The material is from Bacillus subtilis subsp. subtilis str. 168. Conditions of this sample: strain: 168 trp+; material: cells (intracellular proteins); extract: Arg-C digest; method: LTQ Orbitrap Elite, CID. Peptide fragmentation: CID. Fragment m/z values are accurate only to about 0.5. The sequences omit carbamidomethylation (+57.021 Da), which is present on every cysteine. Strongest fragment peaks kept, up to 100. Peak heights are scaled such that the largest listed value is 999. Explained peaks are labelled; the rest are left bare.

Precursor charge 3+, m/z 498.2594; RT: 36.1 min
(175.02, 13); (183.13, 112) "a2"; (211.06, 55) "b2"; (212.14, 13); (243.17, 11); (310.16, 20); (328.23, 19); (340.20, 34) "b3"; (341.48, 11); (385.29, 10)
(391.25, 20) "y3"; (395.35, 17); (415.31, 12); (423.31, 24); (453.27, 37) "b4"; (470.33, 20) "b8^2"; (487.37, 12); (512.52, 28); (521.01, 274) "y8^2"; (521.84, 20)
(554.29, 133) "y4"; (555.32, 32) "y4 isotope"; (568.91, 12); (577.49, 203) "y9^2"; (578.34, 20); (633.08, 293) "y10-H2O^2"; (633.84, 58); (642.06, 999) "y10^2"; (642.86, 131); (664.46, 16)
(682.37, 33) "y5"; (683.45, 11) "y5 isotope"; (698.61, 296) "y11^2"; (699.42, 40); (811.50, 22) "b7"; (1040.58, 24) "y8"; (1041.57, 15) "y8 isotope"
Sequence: PIELPNFKYSER [0.99]
Elemental formula: C69H105N17O20; Calculated monoisotopic mass: 1491.7722 Da; Mass error: -10.6 ppm; Bond coverage: 7 of 11; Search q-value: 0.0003; From protein: Dihydrolipoyl dehydrogenase (pdhD, P21880); Species: Bacillus subtilis; Neutral mass: 1491.756 Da